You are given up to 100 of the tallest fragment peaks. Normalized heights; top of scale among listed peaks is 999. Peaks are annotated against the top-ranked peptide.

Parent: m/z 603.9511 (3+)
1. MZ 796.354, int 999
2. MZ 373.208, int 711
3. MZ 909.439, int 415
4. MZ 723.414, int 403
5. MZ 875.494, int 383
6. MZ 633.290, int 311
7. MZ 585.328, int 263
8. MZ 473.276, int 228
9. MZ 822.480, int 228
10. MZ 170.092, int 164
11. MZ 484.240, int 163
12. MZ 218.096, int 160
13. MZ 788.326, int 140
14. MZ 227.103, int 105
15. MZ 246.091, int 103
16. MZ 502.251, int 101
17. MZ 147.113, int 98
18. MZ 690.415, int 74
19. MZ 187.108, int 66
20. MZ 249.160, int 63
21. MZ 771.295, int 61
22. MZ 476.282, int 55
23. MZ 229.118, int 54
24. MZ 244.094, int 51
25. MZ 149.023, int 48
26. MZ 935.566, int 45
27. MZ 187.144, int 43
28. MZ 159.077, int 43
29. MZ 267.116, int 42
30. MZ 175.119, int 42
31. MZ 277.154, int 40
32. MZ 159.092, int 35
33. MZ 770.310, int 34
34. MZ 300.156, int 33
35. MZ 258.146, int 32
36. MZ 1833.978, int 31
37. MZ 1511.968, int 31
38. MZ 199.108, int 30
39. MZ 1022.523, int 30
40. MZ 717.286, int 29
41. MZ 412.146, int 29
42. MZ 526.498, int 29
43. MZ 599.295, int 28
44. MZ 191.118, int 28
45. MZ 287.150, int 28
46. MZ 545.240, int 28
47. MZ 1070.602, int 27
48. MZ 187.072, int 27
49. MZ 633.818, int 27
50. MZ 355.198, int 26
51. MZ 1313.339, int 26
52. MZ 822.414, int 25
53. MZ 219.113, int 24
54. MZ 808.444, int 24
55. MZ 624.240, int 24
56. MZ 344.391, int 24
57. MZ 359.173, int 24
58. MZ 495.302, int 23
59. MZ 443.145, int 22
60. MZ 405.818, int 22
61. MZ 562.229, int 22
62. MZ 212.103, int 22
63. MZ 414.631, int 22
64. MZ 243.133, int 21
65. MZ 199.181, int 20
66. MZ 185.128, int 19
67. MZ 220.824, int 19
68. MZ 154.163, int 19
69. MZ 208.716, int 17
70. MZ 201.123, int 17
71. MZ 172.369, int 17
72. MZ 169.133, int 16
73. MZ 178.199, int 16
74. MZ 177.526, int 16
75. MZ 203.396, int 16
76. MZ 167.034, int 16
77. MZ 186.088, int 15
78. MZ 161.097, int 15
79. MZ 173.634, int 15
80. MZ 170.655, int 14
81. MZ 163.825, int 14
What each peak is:
147.11	y1
373.21	y3
187.11	y3 2+
502.25	y4
633.29	y5
796.35	y6
909.44	y7
1022.52	y8
246.09	b2
359.17	b3
545.24	b5
717.29	b7
788.33	b8
258.15	y2-H2O
355.20	y3-H2O
484.24	y4-H2O
770.31	b8-H2O
771.30	b8-NH3
218.10	a2
159.08	internal DA-CO
185.13	internal AL
187.07	internal DA
199.11	internal EP-CO
201.12	internal ID-CO
227.10	internal EP
229.12	internal ID
244.09	internal DAG
249.16	internal IY-CO
277.15	internal IY
300.16	internal IDA
Best match: NMIDAGDALIYMEPEK
ID confidence: 0.99
Elemental formula: C78H124N18O27S2
Calculated monoisotopic mass: 1808.8325 Da
Error: -0.6 ppm
Intensity explained: 58%
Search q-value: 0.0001
Measured neutral mass: 1808.831 Da
Order not fixed by the main ion series: N1-M2, D4-A5, G6-D7, P14-E15

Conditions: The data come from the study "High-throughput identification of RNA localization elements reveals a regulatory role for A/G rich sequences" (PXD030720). Biological source: Mus musculus. Conditions of this sample: material: RNA pull-down eluate from differentiated neuronal cell lysate; extract: desthiobiotinylated RNA affinity purification. The proteins had been digested by trypsin. Which instrument? Q Exactive HF. Note that fragments of known charge are reported as if singly charged.